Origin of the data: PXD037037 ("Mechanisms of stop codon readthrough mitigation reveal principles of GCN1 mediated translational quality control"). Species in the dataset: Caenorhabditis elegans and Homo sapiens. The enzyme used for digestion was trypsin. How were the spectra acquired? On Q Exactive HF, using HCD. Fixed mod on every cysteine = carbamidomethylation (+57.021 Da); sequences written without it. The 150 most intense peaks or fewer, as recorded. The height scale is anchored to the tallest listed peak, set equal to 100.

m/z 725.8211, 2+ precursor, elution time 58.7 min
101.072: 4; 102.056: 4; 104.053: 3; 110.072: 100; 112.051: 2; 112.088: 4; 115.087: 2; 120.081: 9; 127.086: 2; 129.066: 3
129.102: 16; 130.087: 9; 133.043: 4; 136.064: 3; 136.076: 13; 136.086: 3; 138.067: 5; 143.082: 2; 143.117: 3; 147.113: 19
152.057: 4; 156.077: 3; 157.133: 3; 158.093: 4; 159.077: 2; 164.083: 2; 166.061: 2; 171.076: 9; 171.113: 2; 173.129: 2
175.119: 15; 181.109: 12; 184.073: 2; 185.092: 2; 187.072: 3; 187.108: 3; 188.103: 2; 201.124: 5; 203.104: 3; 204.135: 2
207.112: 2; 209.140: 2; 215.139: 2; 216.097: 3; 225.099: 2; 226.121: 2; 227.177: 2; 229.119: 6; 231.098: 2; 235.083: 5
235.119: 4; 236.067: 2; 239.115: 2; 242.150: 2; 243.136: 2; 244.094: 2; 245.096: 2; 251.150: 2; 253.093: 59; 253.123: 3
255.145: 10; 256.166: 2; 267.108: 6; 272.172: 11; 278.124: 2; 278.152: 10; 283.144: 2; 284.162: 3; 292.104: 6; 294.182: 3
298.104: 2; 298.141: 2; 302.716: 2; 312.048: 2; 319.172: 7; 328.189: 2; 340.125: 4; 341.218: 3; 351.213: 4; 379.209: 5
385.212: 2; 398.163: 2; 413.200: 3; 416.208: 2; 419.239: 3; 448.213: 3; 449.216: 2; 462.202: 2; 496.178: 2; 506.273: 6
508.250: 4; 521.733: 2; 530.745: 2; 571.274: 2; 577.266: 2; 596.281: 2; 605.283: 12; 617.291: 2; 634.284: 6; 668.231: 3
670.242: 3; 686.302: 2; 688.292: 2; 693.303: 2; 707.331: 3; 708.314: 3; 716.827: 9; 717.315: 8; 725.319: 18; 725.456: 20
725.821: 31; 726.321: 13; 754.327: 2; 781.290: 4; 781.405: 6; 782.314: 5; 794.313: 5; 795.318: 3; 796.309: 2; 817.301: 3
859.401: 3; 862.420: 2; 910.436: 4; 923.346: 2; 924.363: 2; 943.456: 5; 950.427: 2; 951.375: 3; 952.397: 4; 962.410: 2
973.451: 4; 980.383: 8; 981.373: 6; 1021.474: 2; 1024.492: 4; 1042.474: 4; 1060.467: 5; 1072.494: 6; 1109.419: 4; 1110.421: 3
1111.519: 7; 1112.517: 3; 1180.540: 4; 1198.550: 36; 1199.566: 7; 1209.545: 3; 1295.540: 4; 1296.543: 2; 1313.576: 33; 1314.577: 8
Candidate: HDSSNEFQSFPR
Match probability: 99%
Other candidates: none in contention
Modified residues: none; Chemical formula: C62H87N19O22; Calculated monoisotopic mass: 1449.6273 Da; Intensity explained: 46%; Organism: Caenorhabditis elegans; Measured neutral mass: 1449.628 Da; Residues whose order the peaks leave open: F7-Q8
Peaks accounted for: 101.072 immonium Q, 102.056 immonium E, 110.072 immonium H, 112.088 immonium R-NH3, 120.081 immonium F, 158.093 y(1)-NH3, 175.119 y(1), 188.103 internal QS-CO, 216.097 internal QS, 225.099 a(2), 235.083 b(2)-H2O, 244.094 internal NE, 253.093 b(2), 255.145 y(2)-NH3, 272.172 y(2), 340.125 b(3), 419.239 y(3), 506.273 y(4), 670.242 b(6), 717.315 parent-NH3^2, 725.821 parent^2, 726.321 parent^2 isotope, 781.405 y(6), 910.436 y(7), 1024.492 y(8), 1111.519 y(9), 1112.517 y(9) isotope, 1180.540 y(10)-H2O, 1198.550 y(10), 1313.576 y(11), 1314.577 y(11) isotope